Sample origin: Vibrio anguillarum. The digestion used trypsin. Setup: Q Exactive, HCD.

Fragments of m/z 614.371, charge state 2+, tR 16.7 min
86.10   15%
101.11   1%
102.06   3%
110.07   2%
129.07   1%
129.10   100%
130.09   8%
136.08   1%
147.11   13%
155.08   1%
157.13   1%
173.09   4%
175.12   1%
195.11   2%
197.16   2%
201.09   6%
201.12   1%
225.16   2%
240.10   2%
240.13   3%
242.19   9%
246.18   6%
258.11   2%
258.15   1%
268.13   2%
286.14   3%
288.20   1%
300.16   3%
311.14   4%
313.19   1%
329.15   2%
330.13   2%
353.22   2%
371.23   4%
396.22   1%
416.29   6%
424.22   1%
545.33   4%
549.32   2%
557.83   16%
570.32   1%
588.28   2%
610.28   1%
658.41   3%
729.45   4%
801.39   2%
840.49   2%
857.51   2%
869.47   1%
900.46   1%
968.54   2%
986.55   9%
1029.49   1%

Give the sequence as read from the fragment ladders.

Given a precursor m/z of 614.371 and a charge of 2+, the neutral mass equals 1226.727 Da.

The y ladder begins at 19.018 (water plus a proton) and is read from the C-terminus:
y1 147.11: +128.09 = K
y2 246.18: +99.07 = V
y4 416.29: +170.11 = maybe A + V, or G + L/I; order not shown
y5 545.33: +129.04 = E
y6 658.41: +113.08 = L/I
y7 729.45: +71.04 = A
y8 857.51: +128.06 = Q
y9 986.55: +129.04 = E
Step from the final y ion to the whole peptide (MH+): 241.18 = maybe K + L/I; order not shown

Beginning at a proton (1.007), read the b ions from the N-terminus:
b2 242.19: +241.18 = maybe K + L/I; order not shown
b3 371.23: +129.04 = E
b5 570.32: +199.09 = maybe A + Q; order not shown
b 869.47: +299.15 = maybe L/I + W; order not shown
From the final b ion to the full peptide (MH+, water subtracted): 340.25 = a gap (residues unknown)

The complement of y 416.29 lies 57.02 from b 869.47: G
The complement of y 246.18 lies 113.09 from b 869.47: L/I

What the steps support is [241.18]EQALEGLVK; they leave the rest open. I and L are not distinguished.

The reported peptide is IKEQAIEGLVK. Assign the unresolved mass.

- IK: calculated 241.179, observed 241.18
The peptide's calculated mass is 1226.723 Da.

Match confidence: very high, 99%
Peak identities:
ion	m/z
y1	147.11
y2	246.18
y4	416.29
y5	545.33
y6	658.41
y7	729.45
y8	857.51
y9	986.55
y10^2	557.83
b2	242.19
b3	371.23
b5	570.32
b8	869.47
y1-H2O	129.10
y1-NH3	130.09
y8-NH3	840.49
y9-H2O	968.54
y10-NH3^2	549.32
b2-NH3	225.16
b3-H2O	353.22
internal EQ-H2O	240.10
internal KE-H2O	240.13
internal EQ	258.11
internal KE	258.15
internal IEG	300.16
internal EQA-H2O	311.14
internal QAI	313.19
internal EQA	329.15
imm. L/I	86.10
imm. K	101.11
imm. E	102.06